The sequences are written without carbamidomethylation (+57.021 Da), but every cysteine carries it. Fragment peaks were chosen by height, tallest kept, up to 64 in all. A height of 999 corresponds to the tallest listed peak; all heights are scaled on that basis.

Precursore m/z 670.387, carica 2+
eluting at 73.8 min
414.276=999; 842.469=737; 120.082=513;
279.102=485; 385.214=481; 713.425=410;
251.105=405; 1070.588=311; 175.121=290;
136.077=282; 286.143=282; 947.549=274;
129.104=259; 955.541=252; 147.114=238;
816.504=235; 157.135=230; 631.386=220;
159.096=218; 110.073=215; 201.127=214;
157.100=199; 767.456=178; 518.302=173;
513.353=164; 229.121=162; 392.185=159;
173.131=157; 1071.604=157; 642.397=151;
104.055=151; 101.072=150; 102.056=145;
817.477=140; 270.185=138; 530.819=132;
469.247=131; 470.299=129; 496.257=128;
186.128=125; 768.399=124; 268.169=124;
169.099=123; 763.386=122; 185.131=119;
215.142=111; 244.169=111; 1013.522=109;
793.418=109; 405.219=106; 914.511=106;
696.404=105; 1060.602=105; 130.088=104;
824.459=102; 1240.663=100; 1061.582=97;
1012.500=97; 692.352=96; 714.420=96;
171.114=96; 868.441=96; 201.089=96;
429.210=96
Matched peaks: [(147.114, "y1"), (414.276, "y4"), (513.353, "y5"), (642.397, "y6"), (713.425, "y7"), (842.469, "y8"), (955.541, "y9"), (1070.588, "y10"), (1240.663, "y12"), (157.100, "b2"), (270.185, "b3"), (385.214, "b4"), (130.088, "y1-NH3"), (696.404, "y7-NH3"), (824.459, "y8-H2O"), (129.104, "a2"), (268.169, "internal VPA"), (286.143, "internal GLD"), (102.056, "E immonium")]
Likeliest peptide: VGLDIEAEVPAVK
ID confidence: high, 99%
Chemical formula: C60H102N14O20; Calculated mass: 1338.7395 Da; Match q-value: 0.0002; Residues the ladder does not order: P10-V12

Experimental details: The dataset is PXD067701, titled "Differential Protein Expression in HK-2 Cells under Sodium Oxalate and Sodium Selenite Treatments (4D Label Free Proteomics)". Organism(s): Homo sapiens. Conditions of this sample: strain: HK-2; material: cells. The proteins had been digested by trypsin. Which instrument and fragmentation? Q Exactive and HCD.